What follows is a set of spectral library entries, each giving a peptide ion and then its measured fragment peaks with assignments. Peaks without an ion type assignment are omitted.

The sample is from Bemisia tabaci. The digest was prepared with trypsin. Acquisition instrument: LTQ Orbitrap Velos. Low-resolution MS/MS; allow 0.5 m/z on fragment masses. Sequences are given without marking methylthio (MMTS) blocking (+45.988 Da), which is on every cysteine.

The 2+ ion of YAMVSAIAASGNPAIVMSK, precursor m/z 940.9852
> [464.36,21] "y4"
> [559.30,4] "y5-H2O"
> [577.37,5] "y5"
> [623.35,7] "b6"
> [736.33,10] "b7"
> [745.39,24] "y7"
> [746.37,3] "y7 isotope"
> [779.39,5] "a8"
> [789.43,10] "b8-H2O"
> [807.41,18] "b8"
> [859.41,31] "y8"
> [860.42,9] "y8 isotope"
> [878.43,26] "b9"
> [898.47,4] "y9-H2O"
> [916.44,100] "y9"
> [917.43,23] "y9 isotope"
> [947.44,12] "b10-H2O"
> [948.43,3] "b10-H2O isotope"
> [965.30,22] "b10"
> [966.33,5] "b10 isotope"
> [986.38,4] "y10-NH3"
> [1003.40,58] "y10"
> [1056.41,3] "y11-H2O"
> [1057.32,3] "y11-NH3"
> [1074.41,43] "y11"
> [1075.41,8] "y11 isotope"
> [1118.50,5] "b12-H2O"
> [1128.45,6] "y12-NH3"
> [1136.40,22] "b12"
> [1137.48,5] "b12 isotope"
> [1145.44,46] "y12"
> [1146.54,9] "y12 isotope"
> [1258.49,14] "y13"
> [1304.46,3] "b14"
> [1329.60,4] "y14"
> [1416.60,5] "y15"
> [1417.50,28] "b15"
> [1418.52,8] "b15 isotope"
> [1516.51,19] "b16"
> [1517.54,9] "b16 isotope"
> [1647.57,12] "b17"
> [1648.52,3] "b17 isotope"
Assignment confidence: 0.99

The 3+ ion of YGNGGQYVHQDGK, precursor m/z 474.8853
> [204.10,12] "y2"
> [221.11,9] "b2"
> [516.33,12] "y9++"
> [544.92,37] "y10++"
> [584.38,13] "y5"
> [585.28,6] "y5 isotope"
> [601.88,100] "y11++"
> [610.39,44] "b11++"
> [630.41,55] "y12++"
Assignment confidence: 0.99

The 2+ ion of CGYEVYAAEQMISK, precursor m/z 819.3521
> [347.42,9] "y3"
> [478.44,8] "y4"
> [481.15,10] "b4-H2O"
> [499.15,14] "b4"
> [570.22,8] "a5 or y10++"
> [580.02,7] "b5-H2O"
> [598.17,16] "b5"
> [606.29,14] "y5"
> [733.33,5] "a6"
> [735.42,21] "y6"
> [736.62,9] "y6 isotope"
> [761.24,27] "b6"
> [806.42,49] "y7"
> [807.41,18] "y7 isotope"
> [810.42,17] "precursor-H2O++"
> [832.28,9] "b7"
> [877.39,52] "y8"
> [885.18,5] "b8-H2O"
> [903.36,16] "b8"
> [1032.25,12] "b9"
> [1040.33,100] "y9"
> [1139.48,23] "y10"
> [1160.28,11] "b10"
> [1268.52,8] "y11"
> [1291.29,17] "b11"
> [1404.32,42] "b12"
> [1491.41,10] "b13"
Assignment confidence: 0.99